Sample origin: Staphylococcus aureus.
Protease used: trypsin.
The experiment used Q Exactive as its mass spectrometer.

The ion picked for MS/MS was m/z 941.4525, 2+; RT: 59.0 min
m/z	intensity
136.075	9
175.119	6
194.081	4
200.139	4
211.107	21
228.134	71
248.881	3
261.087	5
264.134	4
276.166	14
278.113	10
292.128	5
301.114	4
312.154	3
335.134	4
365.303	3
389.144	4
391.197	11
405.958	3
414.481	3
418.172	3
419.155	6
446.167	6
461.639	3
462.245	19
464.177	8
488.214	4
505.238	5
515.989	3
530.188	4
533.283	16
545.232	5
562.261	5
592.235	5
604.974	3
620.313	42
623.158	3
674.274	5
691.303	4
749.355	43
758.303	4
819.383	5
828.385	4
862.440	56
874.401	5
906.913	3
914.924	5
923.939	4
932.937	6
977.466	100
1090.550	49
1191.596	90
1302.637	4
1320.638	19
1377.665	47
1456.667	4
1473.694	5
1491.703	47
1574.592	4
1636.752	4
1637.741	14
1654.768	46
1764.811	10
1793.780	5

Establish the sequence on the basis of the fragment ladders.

With a charge of 2+, the precursor at m/z 941.4525 amounts to 1880.890 Da as a neutral molecule.

y ladder (C-terminus first), start = water + proton (19.018):
y1 175.119: +156.101 = R
y2 276.166: +101.047 = T
y3 462.245: +186.079 = W
y4 533.283: +71.038 = A
y5 620.313: +87.030 = S
y6 749.355: +129.042 = E
y7 862.440: +113.085 = L/I
y8 977.466: +115.026 = D
y9 1090.550: +113.084 = L/I
y10 1191.596: +101.046 = T
y11 1320.638: +129.042 = E
y12 1377.665: +57.027 = G
y13 1491.703: +114.038 = N
y14 1654.768: +163.065 = Y
Remainder from the last y ion to MH+: 227.13 = perhaps A + R, or L/I + N, or Q + V (order unknown)

b series, N-terminal end first, starting from the mass of a proton (1.007):
b2 228.134: +227.127 = perhaps A + R, or L/I + N, or Q + V (order unknown)
b3 391.197: +163.063 = Y
b4 505.238: +114.041 = N
b5 562.261: +57.023 = G
b6 691.303: +129.042 = E

Partial sequence: <gap 227.127>YNGETLDLESAWTR. L = Leu or Ile.

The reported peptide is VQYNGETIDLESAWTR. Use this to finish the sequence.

Gap 227.127 -> VQ (227.127)
Its calculated mass is 1880.890 Da, and the precursor gives 1880.890.

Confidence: very high
Explained peaks: {"175.119": "y1", "276.166": "y2", "462.245": "y3", "533.283": "y4", "620.313": "y5", "749.355": "y6", "862.440": "y7", "977.466": "y8", "1090.550": "y9", "1191.596": "y10", "1320.638": "y11", "1377.665": "y12", "1491.703": "y13", "1654.768": "y14", "228.134": "b2", "391.197": "b3", "505.238": "b4", "562.261": "b5", "691.303": "b6", "1302.637": "y11-H2O", "1473.694": "y13-H2O", "1636.752": "y14-H2O", "1637.741": "y14-NH3", "1764.811": "y15-H2O", "211.107": "b2-NH3", "488.214": "b4-NH3", "545.232": "b5-NH3", "674.274": "b6-NH3", "200.139": "a2", "932.937": "precursor-NH3^2", "264.134": "internal-QY-CO", "278.113": "internal-YN", "292.128": "internal-QY", "301.114": "internal-NGE", "335.134": "internal-YNG", "464.177": "internal-YNGE", "136.075": "imm. Y"}